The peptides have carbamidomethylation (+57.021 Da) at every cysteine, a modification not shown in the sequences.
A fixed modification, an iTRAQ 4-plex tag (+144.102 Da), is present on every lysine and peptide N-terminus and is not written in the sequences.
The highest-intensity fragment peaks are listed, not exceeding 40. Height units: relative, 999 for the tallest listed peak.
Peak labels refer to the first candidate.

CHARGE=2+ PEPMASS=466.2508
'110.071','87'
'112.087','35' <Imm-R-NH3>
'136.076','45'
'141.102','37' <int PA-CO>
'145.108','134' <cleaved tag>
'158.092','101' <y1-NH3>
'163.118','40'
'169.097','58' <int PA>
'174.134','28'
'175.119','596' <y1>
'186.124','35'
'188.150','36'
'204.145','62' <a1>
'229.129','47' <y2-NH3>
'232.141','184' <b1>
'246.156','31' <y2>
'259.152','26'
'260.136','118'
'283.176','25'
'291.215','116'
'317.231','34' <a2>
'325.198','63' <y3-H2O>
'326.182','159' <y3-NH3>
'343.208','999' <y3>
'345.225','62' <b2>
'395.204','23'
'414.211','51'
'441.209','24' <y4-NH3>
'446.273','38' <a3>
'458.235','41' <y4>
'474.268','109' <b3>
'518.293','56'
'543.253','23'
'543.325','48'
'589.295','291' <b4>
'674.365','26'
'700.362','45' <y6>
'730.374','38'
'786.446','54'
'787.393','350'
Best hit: SIEDPAR
Probability: 0.98
Calculated mass: 930.4892 Da; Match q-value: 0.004; Protein match: Echinoderm microtubule-associated protein-like 2 (Eml2, Q7TNG5); Residues whose order the peaks leave open: none

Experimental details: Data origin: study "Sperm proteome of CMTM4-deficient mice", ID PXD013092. Sample origin: Mus musculus. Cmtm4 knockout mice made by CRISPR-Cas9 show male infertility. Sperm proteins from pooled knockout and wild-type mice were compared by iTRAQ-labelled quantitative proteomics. Sample conditions: material: sperm; itraq mix: Cmtm4 knockout and wild type. Digested with trypsin. Data were collected on Q Exactive.